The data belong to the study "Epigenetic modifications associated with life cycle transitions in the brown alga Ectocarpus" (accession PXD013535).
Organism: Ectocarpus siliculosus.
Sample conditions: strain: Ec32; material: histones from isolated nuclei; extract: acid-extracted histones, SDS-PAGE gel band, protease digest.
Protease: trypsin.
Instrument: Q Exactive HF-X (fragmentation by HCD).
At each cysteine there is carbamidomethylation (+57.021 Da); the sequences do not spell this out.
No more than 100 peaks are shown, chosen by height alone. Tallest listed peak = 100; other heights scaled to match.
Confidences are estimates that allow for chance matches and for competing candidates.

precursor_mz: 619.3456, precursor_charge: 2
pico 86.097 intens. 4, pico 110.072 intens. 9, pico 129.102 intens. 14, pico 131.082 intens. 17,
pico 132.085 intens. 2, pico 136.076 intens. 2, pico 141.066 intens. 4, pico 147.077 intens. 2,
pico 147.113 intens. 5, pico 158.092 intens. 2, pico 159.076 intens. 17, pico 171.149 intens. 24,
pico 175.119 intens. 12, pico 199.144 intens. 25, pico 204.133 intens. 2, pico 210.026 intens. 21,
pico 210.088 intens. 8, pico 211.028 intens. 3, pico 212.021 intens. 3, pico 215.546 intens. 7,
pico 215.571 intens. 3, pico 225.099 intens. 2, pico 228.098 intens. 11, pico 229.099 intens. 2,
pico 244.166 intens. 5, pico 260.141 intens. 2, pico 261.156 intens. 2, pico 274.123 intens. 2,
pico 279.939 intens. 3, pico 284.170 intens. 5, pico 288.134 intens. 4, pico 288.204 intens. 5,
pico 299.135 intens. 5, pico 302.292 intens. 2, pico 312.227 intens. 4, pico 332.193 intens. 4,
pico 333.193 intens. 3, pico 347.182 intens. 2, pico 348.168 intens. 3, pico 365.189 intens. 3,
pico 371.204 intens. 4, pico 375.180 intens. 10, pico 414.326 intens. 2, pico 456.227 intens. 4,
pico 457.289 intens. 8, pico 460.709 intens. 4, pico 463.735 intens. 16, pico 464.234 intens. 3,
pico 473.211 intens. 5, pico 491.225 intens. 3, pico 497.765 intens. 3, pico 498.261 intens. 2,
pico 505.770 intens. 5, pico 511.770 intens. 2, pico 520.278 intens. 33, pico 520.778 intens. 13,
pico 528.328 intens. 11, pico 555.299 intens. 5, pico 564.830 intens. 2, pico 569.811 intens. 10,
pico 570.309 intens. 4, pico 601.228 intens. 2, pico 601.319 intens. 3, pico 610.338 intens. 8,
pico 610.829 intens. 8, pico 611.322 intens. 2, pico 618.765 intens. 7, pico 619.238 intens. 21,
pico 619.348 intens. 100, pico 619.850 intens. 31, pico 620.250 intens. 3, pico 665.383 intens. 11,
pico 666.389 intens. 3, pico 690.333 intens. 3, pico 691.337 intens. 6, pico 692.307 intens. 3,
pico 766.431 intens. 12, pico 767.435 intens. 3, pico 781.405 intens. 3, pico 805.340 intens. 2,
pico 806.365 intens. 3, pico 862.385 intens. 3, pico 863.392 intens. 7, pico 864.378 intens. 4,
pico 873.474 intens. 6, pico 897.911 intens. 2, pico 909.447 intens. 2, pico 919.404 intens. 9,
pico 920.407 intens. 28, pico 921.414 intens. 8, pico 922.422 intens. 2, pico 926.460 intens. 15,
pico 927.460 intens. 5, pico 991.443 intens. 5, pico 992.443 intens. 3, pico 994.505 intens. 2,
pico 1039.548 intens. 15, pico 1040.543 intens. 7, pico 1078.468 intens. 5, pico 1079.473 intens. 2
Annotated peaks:
| m/z | ion |
|---|---|
| 86.097 | imm L/I |
| 110.072 | imm H |
| 129.102 | y1-H2O |
| 147.113 | y1 |
| 171.149 | a2 |
| 199.144 | b2 |
| 244.166 | y2 |
| 274.123 | internal-LC |
| 312.227 | b3 |
| 457.289 | y4 |
| 463.735 | y8^2+ |
| 464.234 | y8^2+ 13C |
| 497.765 | b9^2+ |
| 498.261 | b9^2+ 13C |
| 511.770 | y9-NH3^2+ |
| 520.278 | y9^2+ |
| 520.778 | y9^2+ 13C |
| 528.328 | y5 |
| 555.299 | b5-H2O |
| 569.811 | y10^2+ |
| 570.309 | y10^2+ 13C |
| 610.338 | prec-H2O^2+ |
| 610.829 | prec-NH3^2+ |
| 619.348 | prec^2+ |
| 619.850 | prec^2+ 13C |
| 665.383 | y6 |
| 666.389 | y6 13C |
| 766.431 | y7 |
| 767.435 | y7 13C |
| 781.405 | b7 |
| 926.460 | y8 |
| 927.460 | y8 13C |
| 1039.548 | y9 |
| 1040.543 | y9 13C |
Match: VVLCTHAGRPK - 99%
Modified residues: only the fixed ones
Chemical formula: C53H92N18O14S
Error: +0.4 ppm
Matched intensity: 55%
Species: Ectocarpus siliculosus
Order not shown by the fragments: G8-R9